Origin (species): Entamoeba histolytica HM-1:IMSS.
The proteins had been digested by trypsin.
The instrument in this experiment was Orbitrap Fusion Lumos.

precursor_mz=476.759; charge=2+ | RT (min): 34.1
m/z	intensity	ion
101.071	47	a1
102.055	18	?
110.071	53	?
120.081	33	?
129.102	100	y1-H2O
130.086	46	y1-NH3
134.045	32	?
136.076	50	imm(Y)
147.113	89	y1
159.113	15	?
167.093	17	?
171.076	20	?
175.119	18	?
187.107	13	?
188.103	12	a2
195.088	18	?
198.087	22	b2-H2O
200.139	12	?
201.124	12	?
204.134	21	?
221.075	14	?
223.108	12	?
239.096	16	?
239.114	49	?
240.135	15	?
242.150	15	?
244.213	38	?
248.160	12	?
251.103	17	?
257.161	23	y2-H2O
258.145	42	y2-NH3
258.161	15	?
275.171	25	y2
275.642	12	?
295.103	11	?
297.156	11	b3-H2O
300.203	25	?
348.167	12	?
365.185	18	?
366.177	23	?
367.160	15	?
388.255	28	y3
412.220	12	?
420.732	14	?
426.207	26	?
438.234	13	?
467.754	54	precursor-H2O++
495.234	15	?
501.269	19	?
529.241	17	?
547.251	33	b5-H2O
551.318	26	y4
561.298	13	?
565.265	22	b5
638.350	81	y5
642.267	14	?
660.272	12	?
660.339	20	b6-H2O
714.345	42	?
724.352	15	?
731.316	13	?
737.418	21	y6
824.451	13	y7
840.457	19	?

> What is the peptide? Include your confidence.
QSVSYLQK (high, 99%)

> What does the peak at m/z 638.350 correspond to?
Peak at m/z 638.350, assigned y5: the last 5 residues (SYLQK), charge 1+.

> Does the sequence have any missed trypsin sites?
No missed cleavages.